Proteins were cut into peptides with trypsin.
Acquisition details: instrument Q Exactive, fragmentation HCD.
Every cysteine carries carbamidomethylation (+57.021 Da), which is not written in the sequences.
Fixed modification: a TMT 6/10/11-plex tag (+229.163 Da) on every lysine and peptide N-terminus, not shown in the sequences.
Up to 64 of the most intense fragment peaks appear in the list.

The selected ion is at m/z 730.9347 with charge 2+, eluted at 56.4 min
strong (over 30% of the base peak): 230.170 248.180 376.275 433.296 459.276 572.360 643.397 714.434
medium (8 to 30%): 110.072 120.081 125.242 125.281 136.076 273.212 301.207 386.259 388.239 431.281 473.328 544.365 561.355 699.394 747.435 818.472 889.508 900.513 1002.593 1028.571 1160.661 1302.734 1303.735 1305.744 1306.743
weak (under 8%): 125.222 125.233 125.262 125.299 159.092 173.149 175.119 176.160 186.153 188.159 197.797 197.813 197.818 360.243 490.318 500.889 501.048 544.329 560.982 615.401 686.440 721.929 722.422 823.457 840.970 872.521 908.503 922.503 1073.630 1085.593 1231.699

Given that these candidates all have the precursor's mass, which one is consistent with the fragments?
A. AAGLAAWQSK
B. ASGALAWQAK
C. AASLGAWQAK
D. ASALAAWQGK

D
Series b and y, matched ions: 4 for A, 6 for B, 8 for C and 18 for D.

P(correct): 0.99
Peak identities:
159.092,immonium W
230.170,whole tag
273.212,a1
301.207,b1
360.243,a2
376.275,y1
388.239,b2
431.281,a3
433.296,y2
459.276,b3
544.329,y3-NH3
544.365,a4
561.355,y3
572.360,b4
615.401,a5
643.397,b5
686.440,a6
714.434,b6
721.929,precursor-H2O++
722.422,precursor-NH3++
747.435,y4
818.472,y5
872.521,a7
889.508,y6
900.513,b7
1002.593,y7
1028.571,b8
1073.630,y8
1085.593,b9
1160.661,y9